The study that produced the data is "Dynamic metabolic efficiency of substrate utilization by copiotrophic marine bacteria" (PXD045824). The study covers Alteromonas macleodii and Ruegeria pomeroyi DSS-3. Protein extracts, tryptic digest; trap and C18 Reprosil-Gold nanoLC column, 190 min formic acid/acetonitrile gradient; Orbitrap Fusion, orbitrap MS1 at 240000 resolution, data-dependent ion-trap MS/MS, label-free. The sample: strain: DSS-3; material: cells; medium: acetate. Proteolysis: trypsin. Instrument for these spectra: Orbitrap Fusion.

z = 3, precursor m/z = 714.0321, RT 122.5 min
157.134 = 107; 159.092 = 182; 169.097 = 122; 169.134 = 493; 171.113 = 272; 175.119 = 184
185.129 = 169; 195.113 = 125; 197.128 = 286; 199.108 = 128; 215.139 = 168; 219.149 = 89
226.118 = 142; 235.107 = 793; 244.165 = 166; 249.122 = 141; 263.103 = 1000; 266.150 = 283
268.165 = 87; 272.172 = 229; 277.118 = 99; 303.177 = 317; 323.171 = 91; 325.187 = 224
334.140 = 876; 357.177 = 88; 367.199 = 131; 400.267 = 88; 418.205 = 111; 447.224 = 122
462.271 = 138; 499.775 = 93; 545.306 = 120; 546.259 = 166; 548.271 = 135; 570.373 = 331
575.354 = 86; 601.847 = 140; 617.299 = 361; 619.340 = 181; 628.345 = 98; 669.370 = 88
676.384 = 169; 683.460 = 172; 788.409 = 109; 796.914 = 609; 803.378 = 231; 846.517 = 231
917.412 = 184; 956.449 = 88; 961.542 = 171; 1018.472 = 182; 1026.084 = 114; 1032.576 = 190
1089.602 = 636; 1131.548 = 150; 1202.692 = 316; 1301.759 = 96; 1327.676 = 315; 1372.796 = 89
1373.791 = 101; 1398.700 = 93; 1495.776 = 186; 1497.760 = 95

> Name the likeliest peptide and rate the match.
DFAITPPAPVLTNWAQDAGR
Confidence: near certain, 99%
Lower-ranked matches: none

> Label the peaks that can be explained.
int AI-CO (157.134), Imm-W (159.092), int PA (169.097), int PV-CO (169.134), int TP-CO (171.113), y1 (175.119), int AI (185.129), int PP (195.113), int PV (197.128), int TP (199.108), int IT (215.139), a2 (235.107), b2 (263.103), int PPA (266.150), int APV (268.165), y3 (303.177), b3 (334.140), int TPPA (367.199), y4 (418.205), b4 (447.224), int PPAPV (462.271), y5 (546.259), b5 (548.271), int PPAPVL (575.354), y6 (617.299), y15-NH3++ (788.409), y15++ (796.914), y7 (803.378), y8 (917.412), y9 (1018.472), y10 (1131.548), y12 (1327.676), y13 (1398.700), y14 (1495.776)
Probable co-eluting peptide: GAPVQTIHPGPAIGSVAVLGADYLGLKPR (4+), giving b3 (226.118), y2 (272.172), b4 (325.187), y3 (400.267), y5 (570.373), y6 (683.460), y7 (846.517), y8 (961.542), y10 (1089.602), y11 (1202.692), y12 (1301.759), y13 (1372.796)